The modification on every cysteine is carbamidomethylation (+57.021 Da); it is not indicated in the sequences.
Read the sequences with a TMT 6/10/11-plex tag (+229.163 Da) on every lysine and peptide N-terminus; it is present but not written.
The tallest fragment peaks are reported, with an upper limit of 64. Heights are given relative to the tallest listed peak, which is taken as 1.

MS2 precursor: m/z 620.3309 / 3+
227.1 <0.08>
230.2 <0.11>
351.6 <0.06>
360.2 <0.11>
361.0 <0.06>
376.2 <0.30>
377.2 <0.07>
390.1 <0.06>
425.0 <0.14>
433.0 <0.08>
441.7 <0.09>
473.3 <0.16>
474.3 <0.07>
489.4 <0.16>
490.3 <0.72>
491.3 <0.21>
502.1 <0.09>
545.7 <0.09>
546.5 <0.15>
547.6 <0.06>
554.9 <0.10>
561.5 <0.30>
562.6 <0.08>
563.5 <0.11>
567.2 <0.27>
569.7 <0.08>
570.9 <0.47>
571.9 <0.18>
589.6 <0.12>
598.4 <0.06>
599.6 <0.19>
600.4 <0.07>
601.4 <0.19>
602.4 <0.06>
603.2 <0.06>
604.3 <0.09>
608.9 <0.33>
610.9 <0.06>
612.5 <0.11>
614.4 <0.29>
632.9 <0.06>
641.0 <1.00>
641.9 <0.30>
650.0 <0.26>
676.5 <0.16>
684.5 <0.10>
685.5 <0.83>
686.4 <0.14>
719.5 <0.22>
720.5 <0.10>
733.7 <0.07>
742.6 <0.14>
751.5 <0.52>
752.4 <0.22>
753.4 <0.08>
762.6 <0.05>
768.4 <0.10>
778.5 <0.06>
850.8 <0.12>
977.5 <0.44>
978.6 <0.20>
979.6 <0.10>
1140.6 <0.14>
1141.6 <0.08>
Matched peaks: 376.2 [y1], 377.2 [y1+i], 441.7 [y6^2], 473.3 [y2-NH3], 489.4 [b6^2], 490.3 [y2], 491.3 [y2+i], 554.9 [y8^2], 561.5 [y3], 562.6 [y3+i], 570.9 [b7^2], 601.4 [y4-NH3], 602.4 [y4-NH3+i], 604.3 [b3], 612.5 [b8-H2O^2], 614.4 [precursor-H2O^3], 641.0 [b9-H2O^2], 650.0 [b9^2], 676.5 [b10-H2O^2], 685.5 [b10^2], 719.5 [y5], 720.5 [y5+i], 742.6 [b11^2], 751.5 [b4], 752.4 [b4+i], 977.5 [b6], 978.6 [b6+i], 1140.6 [b7], 1141.6 [b7+i]
Likeliest peptide: TICFPEYTGANK 0.99
Mods: only the fixed ones
Elemental formula: C78[13C]8H133N17[15N]2O24S
Share of listed intensity explained: 67%
Backbone bonds with an ion: 7 of 11
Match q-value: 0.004
Protein match: Guanine nucleotide-binding protein G(i) subunit alpha-2 (GNAI2, P04899)
Position in protein: 285-296
Observed mass: 1857.971 Da
Order not fixed by the main ion series: T1-C3, P5-E6, T8-G9

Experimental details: The sample derives from Homo sapiens. Proteolytic enzyme: trypsin. Acquired on Orbitrap Fusion with CID. Expect fragment mass errors of up to 0.5 m/z.